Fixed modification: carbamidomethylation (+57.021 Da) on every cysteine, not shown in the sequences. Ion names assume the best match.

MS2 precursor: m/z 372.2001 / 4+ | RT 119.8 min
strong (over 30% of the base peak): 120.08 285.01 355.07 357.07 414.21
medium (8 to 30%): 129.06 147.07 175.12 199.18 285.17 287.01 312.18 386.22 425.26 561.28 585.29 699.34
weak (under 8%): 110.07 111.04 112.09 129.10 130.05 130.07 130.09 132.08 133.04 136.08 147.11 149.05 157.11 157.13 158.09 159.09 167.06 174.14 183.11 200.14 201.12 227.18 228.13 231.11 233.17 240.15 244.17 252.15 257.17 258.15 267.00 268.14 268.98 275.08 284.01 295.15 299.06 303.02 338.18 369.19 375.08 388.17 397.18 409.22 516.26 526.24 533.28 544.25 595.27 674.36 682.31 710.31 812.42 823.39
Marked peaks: 110.07 is Imm-H | 112.09 is Imm-R-NH3 | 120.08 is Imm-F | 133.04 is Imm-C(cam) | 157.11 is y1-H2O | 158.09 is y1-NH3 | 175.12 is y1 | 199.18 is internal LL-CO | 200.14 is internal LN-CO | 227.18 is internal LL | 228.13 is internal LN | 257.17 is a2 | 268.14 is b2-NH3 | 275.08 is internal NC | 285.17 is b2 | 295.15 is y2-NH3 | 312.18 is y2 | 386.22 is a3 | 388.17 is internal LNC | 397.18 is b3-NH3 | 414.21 is b3 | 425.26 is y3 | 533.28 is a4 | 544.25 is b4-NH3 | 561.28 is b4 | 585.29 is y4 | 674.36 is b5 | 682.31 is y5-NH3 | 699.34 is y5 | 812.42 is y6
Possible sequences:
#1 RQEFLLNCLHR (0.99)
Mods: only the fixed ones
Chemical formula: C64H104N22O17S
Calculated monoisotopic mass: 1484.7671 Da
Precursor error: +2.8 ppm
Backbone bonds with an ion: 9 of 10
Source protein: RalA-binding protein 1 (RALBP1, Q15311)
Location: 404-414
Species: Homo sapiens

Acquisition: The sample material stems from Homo sapiens. Recorded for this sample: strain: HEK293T; material: cells; method: Q Exactive, data-dependent MS/MS. The enzyme used for digestion was trypsin. Dissociation method: HCD.